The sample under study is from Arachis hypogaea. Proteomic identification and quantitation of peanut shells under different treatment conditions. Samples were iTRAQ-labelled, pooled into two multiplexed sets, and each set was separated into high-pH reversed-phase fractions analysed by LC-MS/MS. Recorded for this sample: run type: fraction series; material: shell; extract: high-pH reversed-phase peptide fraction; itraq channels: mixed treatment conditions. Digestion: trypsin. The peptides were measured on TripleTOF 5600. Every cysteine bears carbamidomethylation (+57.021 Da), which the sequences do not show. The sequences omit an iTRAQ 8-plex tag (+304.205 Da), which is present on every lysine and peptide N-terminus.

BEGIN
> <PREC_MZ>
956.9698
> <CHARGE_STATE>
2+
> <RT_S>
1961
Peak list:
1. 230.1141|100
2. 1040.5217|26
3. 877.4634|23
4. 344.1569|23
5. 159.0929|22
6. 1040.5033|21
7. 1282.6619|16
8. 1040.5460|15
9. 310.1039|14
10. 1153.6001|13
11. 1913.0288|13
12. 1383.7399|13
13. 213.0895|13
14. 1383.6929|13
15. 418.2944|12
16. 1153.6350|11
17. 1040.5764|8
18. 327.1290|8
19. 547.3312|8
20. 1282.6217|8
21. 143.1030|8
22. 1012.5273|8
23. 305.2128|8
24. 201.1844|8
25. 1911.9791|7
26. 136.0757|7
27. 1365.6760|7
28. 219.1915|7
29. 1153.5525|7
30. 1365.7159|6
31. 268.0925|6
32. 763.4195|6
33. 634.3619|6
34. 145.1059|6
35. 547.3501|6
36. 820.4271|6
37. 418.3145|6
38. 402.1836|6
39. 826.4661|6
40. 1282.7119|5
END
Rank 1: IESEGGYIETWNPN - low, 50%; LESEGGYIETWNPN - low, 50%
These differ only by I and L, which have the same mass.
Measured neutral mass: 1911.925 Da
Peaks accounted for for the leading candidate: 230.1141 y2, 1040.5217 b7, 877.4634 b6, 344.1569 y3, 159.0929 immonium W, 1282.6619 b9, 1153.6001 b8, 213.0895 y2-NH3, 1383.6929 b10, 418.2944 b1, 327.1290 y3-NH3, 547.3312 b2, 1012.5273 a7, 305.2128 intact tag, 136.0757 immonium Y, 1365.6760 b10-H2O, 763.4195 b4, 634.3619 b3, 820.4271 b5